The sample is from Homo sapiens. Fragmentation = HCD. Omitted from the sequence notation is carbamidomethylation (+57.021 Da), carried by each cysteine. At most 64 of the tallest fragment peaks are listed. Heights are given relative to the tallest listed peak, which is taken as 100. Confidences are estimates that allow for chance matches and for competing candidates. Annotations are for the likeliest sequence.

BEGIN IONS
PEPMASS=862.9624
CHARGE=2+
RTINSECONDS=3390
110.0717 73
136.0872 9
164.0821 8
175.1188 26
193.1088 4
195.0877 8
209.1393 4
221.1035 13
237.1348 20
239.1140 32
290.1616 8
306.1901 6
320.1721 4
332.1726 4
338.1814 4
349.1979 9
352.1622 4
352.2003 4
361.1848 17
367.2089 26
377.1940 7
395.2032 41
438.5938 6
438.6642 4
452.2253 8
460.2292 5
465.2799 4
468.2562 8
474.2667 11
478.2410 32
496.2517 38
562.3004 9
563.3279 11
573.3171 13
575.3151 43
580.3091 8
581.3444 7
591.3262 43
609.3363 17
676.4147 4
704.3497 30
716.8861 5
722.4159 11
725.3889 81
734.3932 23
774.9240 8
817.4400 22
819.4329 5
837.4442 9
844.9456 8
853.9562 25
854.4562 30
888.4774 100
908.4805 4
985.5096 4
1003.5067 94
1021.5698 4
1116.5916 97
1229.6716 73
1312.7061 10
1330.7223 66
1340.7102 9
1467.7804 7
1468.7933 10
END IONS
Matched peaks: y1 175.1188, y3 361.1848, y4 474.2667, y5 575.3151, y6 704.3497, y7 817.4400, y8 888.4774, y9 1003.5067, y10 1116.5916, y11 1229.6716, y12 1330.7223, y13 1467.7804, y13++ 734.3932, b4 395.2032, b5 496.2517, b6 609.3363, b7 722.4159, b8 837.4442, b9 908.4805, b10 1021.5698, y12-H2O 1312.7061, y13-H2O++ 725.3889, y14-H2O++ 774.9240, b4-H2O 377.1940, b5-H2O 478.2410, b6-H2O 591.3262, b8-H2O 819.4329, a4 367.2089, a5 468.2562, a6 581.3444, p-H2O++ 853.9562, p-NH3++ 854.4562, internal VH-CO 209.1393, internal HT-H2O 221.1035, internal VH 237.1348, internal HT 239.1140, internal VHT-H2O 320.1721, internal VHT 338.1814, internal HTL 352.2003, internal HTLL 465.2799, imm. H 110.0717, y13 M+1 1468.7933
Interpretation: ASVHTLLDALETLGER (secure)
Molecular formula: C74H125N21O26
Monoisotopic mass: 1723.9105 Da
Protein: Tumor necrosis factor receptor superfamily member 10B (TNFRSF10B, O14763)
Residues: 397-412
Order not shown by the fragments: A1-V3, G14-E15